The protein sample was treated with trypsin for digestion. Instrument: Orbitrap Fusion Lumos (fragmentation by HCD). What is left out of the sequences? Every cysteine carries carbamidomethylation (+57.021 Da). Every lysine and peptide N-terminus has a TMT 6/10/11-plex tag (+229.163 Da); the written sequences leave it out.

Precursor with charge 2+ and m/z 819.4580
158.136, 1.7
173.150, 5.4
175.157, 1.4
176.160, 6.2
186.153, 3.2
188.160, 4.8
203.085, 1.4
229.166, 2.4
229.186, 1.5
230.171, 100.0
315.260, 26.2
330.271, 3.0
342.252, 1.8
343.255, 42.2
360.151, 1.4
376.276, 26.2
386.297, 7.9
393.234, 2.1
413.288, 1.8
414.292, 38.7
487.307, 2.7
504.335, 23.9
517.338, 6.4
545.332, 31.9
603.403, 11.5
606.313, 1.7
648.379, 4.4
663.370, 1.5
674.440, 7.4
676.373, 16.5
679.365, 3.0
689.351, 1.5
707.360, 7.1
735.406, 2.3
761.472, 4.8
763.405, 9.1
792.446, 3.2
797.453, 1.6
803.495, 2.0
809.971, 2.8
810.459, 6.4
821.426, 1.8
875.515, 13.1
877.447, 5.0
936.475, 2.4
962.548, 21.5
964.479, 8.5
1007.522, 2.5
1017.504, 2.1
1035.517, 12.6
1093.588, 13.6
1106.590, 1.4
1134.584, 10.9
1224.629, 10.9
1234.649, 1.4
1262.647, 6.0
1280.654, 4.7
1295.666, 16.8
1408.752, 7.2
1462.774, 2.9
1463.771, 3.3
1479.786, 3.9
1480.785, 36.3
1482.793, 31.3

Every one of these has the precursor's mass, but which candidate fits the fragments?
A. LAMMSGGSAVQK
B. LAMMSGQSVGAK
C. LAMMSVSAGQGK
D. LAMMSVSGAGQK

The peptide is LAMMSGGSAVQK (A). The matched b and y ions number 20 for A, 16 for B, 12 for C and 14 for D.

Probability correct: 99%
Peak identities: {"AM internal": 203.085, "tag ion": 230.171, "a1": 315.260, "b1": 343.255, "y1": 376.276, "a2": 386.297, "b2": 414.292, "y2-17": 487.307, "y2": 504.335, "a3": 517.338, "b3": 545.332, "y3": 603.403, "a4": 648.379, "y4": 674.440, "b4": 676.373, "a5": 735.406, "y5": 761.472, "b5": 763.405, "parent-18^2+": 810.459, "y7": 875.515, "b7": 877.447, "a8": 936.475, "y8": 962.548, "b8": 964.479, "a9": 1007.522, "b9-18": 1017.504, "b9": 1035.517, "y9": 1093.588, "a10": 1106.590, "b10": 1134.584, "y10": 1224.629, "a11": 1234.649, "b11": 1262.647, "y11": 1295.666}